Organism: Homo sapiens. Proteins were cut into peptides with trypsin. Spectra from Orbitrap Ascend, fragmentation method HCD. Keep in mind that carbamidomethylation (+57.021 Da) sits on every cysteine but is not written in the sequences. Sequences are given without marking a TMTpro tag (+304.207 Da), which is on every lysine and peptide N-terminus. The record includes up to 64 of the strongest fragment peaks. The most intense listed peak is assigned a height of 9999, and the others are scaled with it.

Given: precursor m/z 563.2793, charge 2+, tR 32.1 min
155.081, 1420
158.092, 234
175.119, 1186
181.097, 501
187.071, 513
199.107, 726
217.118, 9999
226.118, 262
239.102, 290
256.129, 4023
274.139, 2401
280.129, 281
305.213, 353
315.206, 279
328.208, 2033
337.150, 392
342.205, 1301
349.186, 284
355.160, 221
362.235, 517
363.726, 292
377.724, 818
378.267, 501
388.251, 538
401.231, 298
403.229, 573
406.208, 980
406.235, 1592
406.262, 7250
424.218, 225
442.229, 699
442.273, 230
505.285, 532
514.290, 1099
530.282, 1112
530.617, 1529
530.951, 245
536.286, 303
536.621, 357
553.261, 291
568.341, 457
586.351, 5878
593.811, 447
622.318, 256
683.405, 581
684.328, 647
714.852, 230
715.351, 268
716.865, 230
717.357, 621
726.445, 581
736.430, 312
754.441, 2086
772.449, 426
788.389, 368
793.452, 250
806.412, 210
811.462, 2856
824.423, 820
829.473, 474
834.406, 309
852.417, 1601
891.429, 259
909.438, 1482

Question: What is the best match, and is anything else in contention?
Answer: TPT(ph)PAGPT (confidence 98%)

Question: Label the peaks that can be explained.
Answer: 155.081: int(GP), 199.107: y2-H2O, 217.118: y2, 226.118: int(PAG), 256.129: y3-H2O, 274.139: y3, 305.213: intact tag, 378.267: a1, 406.262: b1, 424.218: y5-H2O, 442.229: y5, 514.290: prec-H3PO4++, 586.351: b3-H3PO4, 622.318: y7-H3PO4, 683.405: b4-H3PO4, 684.328: b3, 754.441: b5-H3PO4, 811.462: b6-H3PO4, 824.423: a5, 834.406: b5-H2O, 852.417: b5, 891.429: b6-H2O, 909.438: b6